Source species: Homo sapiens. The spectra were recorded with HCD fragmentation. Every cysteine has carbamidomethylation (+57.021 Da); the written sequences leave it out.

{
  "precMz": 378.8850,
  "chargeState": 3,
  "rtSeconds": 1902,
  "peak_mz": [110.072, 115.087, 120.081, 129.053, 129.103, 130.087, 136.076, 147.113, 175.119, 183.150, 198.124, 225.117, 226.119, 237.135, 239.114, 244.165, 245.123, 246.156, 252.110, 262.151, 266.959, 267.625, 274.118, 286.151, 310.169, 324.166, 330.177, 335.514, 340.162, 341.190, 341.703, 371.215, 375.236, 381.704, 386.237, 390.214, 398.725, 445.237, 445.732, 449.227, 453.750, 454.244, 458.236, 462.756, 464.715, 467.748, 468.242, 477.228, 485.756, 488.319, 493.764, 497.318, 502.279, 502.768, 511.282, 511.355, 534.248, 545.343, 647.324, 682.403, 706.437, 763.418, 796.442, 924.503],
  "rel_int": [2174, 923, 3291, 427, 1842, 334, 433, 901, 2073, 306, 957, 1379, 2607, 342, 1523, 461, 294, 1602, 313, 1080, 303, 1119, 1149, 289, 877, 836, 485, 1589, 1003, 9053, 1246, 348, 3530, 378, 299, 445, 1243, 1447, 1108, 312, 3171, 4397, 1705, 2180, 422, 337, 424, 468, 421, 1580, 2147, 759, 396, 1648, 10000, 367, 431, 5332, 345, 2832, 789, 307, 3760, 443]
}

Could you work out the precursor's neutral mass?
The calculation (m/z − 1.00728) × 3 returns 1133.633 Da.

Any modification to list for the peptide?
No modifications to list.

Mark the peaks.
175.119: y1, 262.151: y2, 375.236: y3, 488.319: y4, 545.343: y5, 682.403: y6, 341.703: y6^2, 796.442: y7, 398.725: y7^2, 924.503: y8, 462.756: y8^2, 511.282: y9^2, 341.190: y9^3, 647.324: b6, 324.166: b6^2, 245.123: y2-17, 390.214: y7-17^2, 453.750: y8-18^2, 454.244: y8-17^2, 502.279: y9-18^2, 502.768: y9-17^2, 183.150: a2, 198.124: int. PQ-28, 226.119: int. PQ, 252.110: int. NH, 340.162: int. PQN, 110.072: imm. H

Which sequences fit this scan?
LPQNHGLLSR 0.99